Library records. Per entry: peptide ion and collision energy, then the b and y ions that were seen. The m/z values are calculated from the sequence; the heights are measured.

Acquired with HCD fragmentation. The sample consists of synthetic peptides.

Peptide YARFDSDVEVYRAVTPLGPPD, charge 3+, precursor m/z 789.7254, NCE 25
134.045, 1 y1
231.098, 11 y2
328.150, 46 y3
385.172, 18 y4
498.256, 1 y5
595.309, 18 y6
653.304, 1 b5
696.356, 12 y7
751.357, 5 b12++
786.876, 2 b13++
836.410, 29 b14++
855.363, 2 b7
886.934, 38 b15++
992.002, 44 b17++
1020.513, 100 b18++
1022.563, 1 y10
1069.039, 2 b19++
1083.474, 2 b9
1185.626, 1 y11

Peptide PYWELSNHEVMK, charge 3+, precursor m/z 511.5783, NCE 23
147.113, 10 y1
261.123, 25 b2
278.153, 4 y2
322.165, 5 y5++
377.222, 4 y3
379.187, 3 y6++
422.703, 3 y7++
447.203, 4 b3
479.245, 14 y8++
514.235, 3 b8++
543.766, 12 y9++
576.245, 7 b4
578.757, 12 b9++
628.291, 30 b10++
636.806, 100 y10++
643.323, 5 y5
689.329, 1 b5
693.811, 3 b11++
718.337, 53 y11++
757.366, 3 y6
844.398, 6 y7
957.482, 8 y8
1086.525, 4 y9
1255.574, 1 b10

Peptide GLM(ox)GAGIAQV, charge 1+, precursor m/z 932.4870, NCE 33
171.113, 29 b2
246.145, 35 y2
317.182, 27 y3
318.148, 43 b3
375.170, 27 b4
430.266, 3 y4
446.207, 81 b5
487.287, 5 y5
503.228, 100 b6
615.346, 6 y7
616.312, 38 b7
687.349, 21 b8
762.381, 3 y8
815.408, 6 b9

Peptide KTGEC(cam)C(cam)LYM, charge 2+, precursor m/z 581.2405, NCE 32
150.058, 66 y1
288.626, 5 b5++
313.122, 41 y2
416.214, 7 b4
576.245, 13 b5
736.275, 58 b6
849.359, 100 b7
1012.423, 26 b8